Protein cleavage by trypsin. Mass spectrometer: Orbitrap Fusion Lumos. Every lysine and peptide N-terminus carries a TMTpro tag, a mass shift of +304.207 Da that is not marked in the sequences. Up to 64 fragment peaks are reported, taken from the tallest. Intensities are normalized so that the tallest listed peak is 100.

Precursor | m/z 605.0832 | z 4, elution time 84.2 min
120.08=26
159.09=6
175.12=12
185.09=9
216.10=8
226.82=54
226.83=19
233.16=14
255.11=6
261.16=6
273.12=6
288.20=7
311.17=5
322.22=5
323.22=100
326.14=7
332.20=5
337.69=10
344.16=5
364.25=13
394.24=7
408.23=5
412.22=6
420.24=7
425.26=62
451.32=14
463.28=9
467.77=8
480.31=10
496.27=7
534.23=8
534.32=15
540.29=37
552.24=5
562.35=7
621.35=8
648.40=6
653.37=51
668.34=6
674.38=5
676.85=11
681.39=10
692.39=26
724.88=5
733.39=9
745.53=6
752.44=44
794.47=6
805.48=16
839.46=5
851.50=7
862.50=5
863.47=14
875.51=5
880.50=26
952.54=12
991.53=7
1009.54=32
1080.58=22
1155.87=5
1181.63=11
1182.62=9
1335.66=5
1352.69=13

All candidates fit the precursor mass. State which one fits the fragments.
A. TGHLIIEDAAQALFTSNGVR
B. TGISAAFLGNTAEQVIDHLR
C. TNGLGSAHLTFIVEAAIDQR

Candidate B: TGISAAFLGNTAEQVIDHLR. Series b and y, matched ions: 2 for A, 16 for B and 1 for C.

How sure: very strong, 99%
Labelled peaks: 425.26 = y3, 653.37 = y5, 752.44 = y6, 540.29 = y4, 1009.54 = y8, 880.50 = y7, 120.08 = imm. F, 1080.58 = y9, 805.48 = b6, 233.16 = int. FL-CO, 863.47 = y7-NH3, 1352.69 = y12, 952.54 = b7, 175.12 = y1, 676.85 = y12++, 1181.63 = y10, 733.39 = y13++, 463.28 = b2, 216.10 = int. NT, 496.27 = y8-H2O++, 991.53 = y8-H2O, 288.20 = y2, 255.11 = int. GNT-H2O, 668.34 = y12-NH3++, 273.12 = int. GNT, 261.16 = int. FL, 862.50 = y7-H2O, 408.23 = y3-NH3, 344.16 = int. GNTA, 724.88 = y13-NH3++, 1335.66 = y12-NH3